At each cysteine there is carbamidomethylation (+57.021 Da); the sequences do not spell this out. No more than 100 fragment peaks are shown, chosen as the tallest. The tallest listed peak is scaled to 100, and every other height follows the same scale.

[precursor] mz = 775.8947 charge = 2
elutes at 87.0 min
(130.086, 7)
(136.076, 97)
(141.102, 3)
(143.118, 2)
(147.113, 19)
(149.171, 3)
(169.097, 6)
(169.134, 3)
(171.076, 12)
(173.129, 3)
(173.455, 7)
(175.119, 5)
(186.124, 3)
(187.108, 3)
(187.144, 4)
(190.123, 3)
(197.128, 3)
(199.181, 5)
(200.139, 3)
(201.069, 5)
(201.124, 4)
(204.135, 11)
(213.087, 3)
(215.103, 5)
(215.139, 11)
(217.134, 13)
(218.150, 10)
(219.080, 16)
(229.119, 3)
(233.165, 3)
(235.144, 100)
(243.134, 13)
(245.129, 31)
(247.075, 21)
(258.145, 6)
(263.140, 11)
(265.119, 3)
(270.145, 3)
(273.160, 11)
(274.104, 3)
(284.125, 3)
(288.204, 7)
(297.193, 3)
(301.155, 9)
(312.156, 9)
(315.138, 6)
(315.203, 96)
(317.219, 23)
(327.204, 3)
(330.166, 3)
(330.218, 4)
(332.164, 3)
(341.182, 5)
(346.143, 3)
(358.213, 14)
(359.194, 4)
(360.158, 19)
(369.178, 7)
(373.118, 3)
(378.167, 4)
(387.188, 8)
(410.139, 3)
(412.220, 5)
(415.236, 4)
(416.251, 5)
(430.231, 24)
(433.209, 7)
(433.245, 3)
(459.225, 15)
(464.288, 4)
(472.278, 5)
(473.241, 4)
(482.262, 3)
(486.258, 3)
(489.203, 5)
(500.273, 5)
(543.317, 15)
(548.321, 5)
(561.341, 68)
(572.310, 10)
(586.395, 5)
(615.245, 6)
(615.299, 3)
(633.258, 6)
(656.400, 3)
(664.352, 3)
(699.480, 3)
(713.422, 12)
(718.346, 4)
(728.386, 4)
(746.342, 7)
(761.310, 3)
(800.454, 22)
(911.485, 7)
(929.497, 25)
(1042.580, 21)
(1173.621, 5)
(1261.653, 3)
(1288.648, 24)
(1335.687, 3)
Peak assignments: 147.113 [y1], 218.150 [y2], 315.203 [y3], 430.231 [y4], 543.317 [y5], 656.400 [y6], 713.422 [y7], 800.454 [y8], 929.497 [y9], 1042.580 [y10], 1173.621 [y11], 1288.648 [y12], 263.140 [b2], 378.167 [b3], 130.086 [y1-NH3], 200.139 [y2-H2O], 201.124 [y2-NH3], 297.193 [y3-H2O], 412.220 [y4-H2O], 911.485 [y9-H2O], 245.129 [b2-H2O], 360.158 [b3-H2O], 235.144 [a2], 141.102 [PA-CO internal], 169.097 [PA internal], 187.108 [VN[+0.9840]-CO internal], 213.087 [DP internal], 215.103 [VN[+0.9840] internal], 215.139 [IE-CO internal], 219.080 [N[+0.9840]M-CO internal], 229.119 [ID internal], 243.134 [IE internal], 247.075 [N[+0.9840]M internal], 258.145 [SGI internal], 274.104 [ESG internal], 284.125 [DPA internal], 312.156 [IES-H2O internal], 330.166 [IES internal], 346.143 [VN[+0.9840]M internal], 387.188 [IESG internal], 459.225 [VN[+0.9840]MI internal], 489.203 [N[+0.9840]MIE internal], 136.076 [imm Y]
Match: YVN[+0.9840]MIESGIIDPAK (0.99)
Monoisotopic mass: 1549.7698 Da | Explained intensity: 66% | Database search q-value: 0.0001 | Protein match: Chaperonin GroEL (groEL, Q8R5X7) | Residues: 482-495 | Organism: Fusobacterium nucleatum | Observed mass: 1549.775 Da | Stretches of unproven order: Y1-V2

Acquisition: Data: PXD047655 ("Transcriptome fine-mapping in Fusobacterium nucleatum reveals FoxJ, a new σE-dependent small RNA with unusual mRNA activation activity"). organism=Fusobacterium nucleatum subsp. nucleatum ATCC 23726. Sample conditions: strain: ATCC 23726; material: cells; genome: NZ_CP028109.1. Protein digestion was performed with trypsin. Run on Orbitrap Fusion, fragmented with HCD.